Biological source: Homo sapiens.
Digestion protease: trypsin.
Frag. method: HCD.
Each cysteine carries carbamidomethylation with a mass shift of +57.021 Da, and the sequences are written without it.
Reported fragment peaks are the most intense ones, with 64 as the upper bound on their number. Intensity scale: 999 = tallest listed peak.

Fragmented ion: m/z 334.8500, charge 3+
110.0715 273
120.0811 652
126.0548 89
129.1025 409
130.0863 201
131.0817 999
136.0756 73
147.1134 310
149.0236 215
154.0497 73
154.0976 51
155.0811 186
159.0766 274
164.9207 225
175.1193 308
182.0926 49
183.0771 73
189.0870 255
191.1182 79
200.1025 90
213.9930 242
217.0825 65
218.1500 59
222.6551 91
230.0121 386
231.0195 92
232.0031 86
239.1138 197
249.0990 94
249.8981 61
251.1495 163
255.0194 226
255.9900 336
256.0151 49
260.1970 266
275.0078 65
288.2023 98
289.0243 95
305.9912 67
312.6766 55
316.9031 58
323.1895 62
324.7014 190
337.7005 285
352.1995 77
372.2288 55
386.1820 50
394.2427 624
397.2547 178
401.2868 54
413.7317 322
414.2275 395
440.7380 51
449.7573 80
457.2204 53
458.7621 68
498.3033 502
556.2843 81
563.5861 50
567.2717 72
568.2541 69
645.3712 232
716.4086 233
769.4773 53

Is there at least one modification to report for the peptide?
No modification to report.

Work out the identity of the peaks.
y1 +K 147.1134
y2 +L 260.1970
y3 +H 397.2547
y4 +T 498.3033
y5 +F 645.3712
y5^2 323.1895
y6 +A 716.4086
b2 +SA 159.0766
y1-H2O 129.1025
y1-NH3 130.0863
y7-H2O^2 413.7317
y7-NH3^2 414.2275
a2 131.0817
int AQ 200.1025
int TH 239.1138
int HL 251.1495
int THL 352.1995
int FTH 386.1820
int AFTH 457.2204
Imm-H 110.0715
Imm-F 120.0811

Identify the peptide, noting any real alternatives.
SAQAFTHLK
Conf.: 99%

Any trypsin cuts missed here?
No, none.

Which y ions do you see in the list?
y1, y2, y3, y4, y5 and y6.

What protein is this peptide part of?
Nuclear RNA export factor 1 (NXF1, Q9UBU9), residues 599 to 607.

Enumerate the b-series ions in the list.
b2.